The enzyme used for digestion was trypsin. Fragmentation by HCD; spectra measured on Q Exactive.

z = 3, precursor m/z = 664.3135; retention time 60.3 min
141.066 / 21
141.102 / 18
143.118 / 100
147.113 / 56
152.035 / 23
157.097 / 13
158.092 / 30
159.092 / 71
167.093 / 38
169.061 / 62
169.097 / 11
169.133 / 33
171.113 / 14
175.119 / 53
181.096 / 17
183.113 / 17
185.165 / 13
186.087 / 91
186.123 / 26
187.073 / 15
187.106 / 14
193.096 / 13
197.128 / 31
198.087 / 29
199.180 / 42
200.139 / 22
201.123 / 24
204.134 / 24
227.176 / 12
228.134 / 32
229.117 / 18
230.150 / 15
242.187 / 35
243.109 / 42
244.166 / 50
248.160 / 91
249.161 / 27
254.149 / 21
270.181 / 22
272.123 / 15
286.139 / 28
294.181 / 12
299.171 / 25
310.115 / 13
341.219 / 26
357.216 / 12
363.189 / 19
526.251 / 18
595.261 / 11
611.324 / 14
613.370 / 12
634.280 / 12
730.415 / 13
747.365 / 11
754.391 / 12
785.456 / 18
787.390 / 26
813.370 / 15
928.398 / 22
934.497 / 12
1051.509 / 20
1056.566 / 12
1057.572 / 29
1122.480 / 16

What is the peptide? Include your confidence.
GQLIDGVWH(cam)DTWYDTK
Estimated confidence: high, 90%

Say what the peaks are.
y_1 = 147.11 | a_2 = 158.09 | W immonium = 159.09 | b_2-17 = 169.06 | b_2 = 186.09 | y_2-18 = 230.15 | y_2 = 248.16 | int DGV = 272.12 | int IDG = 286.14 | b_3 = 299.17 | y_3 = 363.19 | y_4 = 526.25 | int VWH(cam)D = 595.26 | y_6 = 813.37 | y_7 = 928.40 | y_8 = 1122.48

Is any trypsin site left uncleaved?
No site was missed.

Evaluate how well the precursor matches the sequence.
Compared with the calculated m/z (664.3146), the error amounts to -1.7 ppm.

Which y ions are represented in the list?
y1, y2, y3, y4, y6, y7 and y8.

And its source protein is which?
Glutathionyl-hydroquinone reductase YqjG (yqjG, P42620), residues 2 to 17.